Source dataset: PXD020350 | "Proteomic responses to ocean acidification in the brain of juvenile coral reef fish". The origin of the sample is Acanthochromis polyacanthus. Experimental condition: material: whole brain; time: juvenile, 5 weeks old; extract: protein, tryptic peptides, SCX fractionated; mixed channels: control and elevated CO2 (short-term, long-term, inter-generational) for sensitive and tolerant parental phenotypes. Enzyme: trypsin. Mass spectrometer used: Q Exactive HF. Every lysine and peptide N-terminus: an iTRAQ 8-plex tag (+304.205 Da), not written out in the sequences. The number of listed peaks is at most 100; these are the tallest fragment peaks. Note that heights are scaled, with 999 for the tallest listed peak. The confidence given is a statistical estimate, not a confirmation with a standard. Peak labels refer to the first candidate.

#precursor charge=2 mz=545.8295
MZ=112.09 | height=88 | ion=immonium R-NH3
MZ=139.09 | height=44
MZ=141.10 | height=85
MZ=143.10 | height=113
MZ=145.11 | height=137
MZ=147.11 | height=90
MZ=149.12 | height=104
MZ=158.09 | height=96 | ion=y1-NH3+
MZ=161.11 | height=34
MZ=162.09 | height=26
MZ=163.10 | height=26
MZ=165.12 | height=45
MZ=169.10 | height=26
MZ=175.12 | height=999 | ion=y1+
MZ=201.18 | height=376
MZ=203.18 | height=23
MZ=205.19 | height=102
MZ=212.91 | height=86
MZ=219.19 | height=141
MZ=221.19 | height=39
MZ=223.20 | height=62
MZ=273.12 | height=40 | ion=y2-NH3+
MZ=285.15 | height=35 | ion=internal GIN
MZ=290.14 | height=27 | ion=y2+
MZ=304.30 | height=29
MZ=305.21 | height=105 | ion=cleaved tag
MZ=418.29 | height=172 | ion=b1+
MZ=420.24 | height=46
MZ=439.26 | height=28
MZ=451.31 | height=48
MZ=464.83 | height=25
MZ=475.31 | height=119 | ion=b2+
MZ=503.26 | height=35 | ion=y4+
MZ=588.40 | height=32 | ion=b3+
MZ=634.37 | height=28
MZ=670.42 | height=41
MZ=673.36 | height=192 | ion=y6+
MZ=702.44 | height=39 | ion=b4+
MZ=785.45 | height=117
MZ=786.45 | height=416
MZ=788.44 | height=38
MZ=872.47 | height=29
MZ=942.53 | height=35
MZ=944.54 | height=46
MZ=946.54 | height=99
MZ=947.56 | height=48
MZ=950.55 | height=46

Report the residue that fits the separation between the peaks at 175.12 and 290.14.
The peaks are 115.02 apart, matching aspartate (D) with residue mass 115.03.

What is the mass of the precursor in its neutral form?
Applying (m/z − 1.00728) × 2 yields 1089.644 Da.

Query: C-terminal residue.
Arginine, R.

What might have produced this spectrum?
  LGINVDR [firm, 99%]

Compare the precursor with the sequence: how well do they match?
Compared with the calculated m/z (545.8297), the error amounts to -0.4 ppm.

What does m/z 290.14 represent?
The identity of the m/z 290.14 peak is y2+: the last 2 residues (DR), charge 1+.

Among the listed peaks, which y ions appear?
y1, y2, y4 and y6.

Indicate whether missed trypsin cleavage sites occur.
Missed sites: 0.